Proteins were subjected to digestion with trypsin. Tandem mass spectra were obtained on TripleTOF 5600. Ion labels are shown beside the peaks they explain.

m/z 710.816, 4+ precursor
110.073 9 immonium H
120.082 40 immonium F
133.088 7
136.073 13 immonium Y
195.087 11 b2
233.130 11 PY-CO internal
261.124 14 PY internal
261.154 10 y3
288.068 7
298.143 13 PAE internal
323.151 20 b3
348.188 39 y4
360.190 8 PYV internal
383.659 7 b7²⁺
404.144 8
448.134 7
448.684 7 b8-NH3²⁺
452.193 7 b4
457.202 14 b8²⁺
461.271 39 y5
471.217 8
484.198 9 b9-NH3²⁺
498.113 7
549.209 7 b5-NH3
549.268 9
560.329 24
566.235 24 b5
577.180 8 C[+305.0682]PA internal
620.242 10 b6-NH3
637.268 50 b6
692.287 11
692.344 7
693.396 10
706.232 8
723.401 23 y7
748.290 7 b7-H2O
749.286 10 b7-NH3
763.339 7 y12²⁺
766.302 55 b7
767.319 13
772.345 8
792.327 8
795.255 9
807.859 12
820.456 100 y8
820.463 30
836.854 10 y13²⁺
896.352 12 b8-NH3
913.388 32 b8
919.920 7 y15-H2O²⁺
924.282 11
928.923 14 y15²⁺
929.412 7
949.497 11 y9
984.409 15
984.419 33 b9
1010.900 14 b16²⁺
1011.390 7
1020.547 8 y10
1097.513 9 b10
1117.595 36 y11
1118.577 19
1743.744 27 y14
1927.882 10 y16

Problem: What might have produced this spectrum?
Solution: GHQENAEFALAM[+15.9949]C[+305.0682]PAEPYVLSGGK
Match confidence: 0.90
Runners-up: none found

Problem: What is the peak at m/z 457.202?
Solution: Ion: b8²⁺. m/z: 457.202. Corresponds to the first 8 residues (GHQENAEF), charge 2+.